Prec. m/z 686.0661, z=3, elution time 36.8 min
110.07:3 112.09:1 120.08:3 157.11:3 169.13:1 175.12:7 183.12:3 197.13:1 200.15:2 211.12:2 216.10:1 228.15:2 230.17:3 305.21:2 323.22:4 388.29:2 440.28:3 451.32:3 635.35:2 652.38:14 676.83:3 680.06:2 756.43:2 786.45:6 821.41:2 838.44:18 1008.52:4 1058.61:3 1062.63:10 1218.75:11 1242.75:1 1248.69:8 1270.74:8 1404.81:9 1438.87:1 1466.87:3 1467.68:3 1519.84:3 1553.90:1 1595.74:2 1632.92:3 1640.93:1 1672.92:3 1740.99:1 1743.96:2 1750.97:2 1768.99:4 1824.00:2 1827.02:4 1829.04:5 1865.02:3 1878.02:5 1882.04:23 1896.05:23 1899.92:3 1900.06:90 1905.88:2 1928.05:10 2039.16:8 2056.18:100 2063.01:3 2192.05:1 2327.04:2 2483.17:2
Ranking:
1) RAPVIDADK(tmtpro)PVSSQLR (99%)
Elemental formula: C83[13C]7H155N25[15N]2O27; Monoisotopic mass: 2055.1761 Da; Mass error: +0.2 ppm; Bonds covered: 11 of 15; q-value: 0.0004; Neutral mass: 2055.176 Da; Residues the ladder does not order: R1-A2, P3-V4, A7-D8, P10-V11
Assigned peaks:
prec: 2056.18
b8: 838.44
b6: 652.38
y8: 1218.75
y10: 1404.81
b9: 1270.74
y1: 175.12
y7: 786.45
y14: 1829.04
b14: 1768.99
y1-18: 157.11
y12: 1632.92
b11: 1466.87
y11: 1519.84
b2: 228.15
intact tag: 305.21
b14-18: 1750.97
b8-17: 821.41
prec-18^3+: 680.06
b2-17: 211.12
a2: 200.15
b6-17: 635.35
internal-SQ: 216.10
b12: 1553.90
immonium R-17: 112.09
a14: 1740.99
a11: 1438.87
internal-PV: 197.13
b13: 1640.93
a9: 1242.75
internal-PV-28: 169.13

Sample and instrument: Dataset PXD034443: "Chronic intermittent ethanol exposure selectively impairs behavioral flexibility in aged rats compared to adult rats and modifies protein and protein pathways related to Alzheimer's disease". In terms of species, the sample is from Rattus norvegicus. Experimental condition: material: hippocampus; time: young adult (8 weeks old at start); tmt mix: ethanol gavage and water gavage rats; fraction: 19. The sample was digested using trypsin. Spectra were acquired on Q Exactive HF.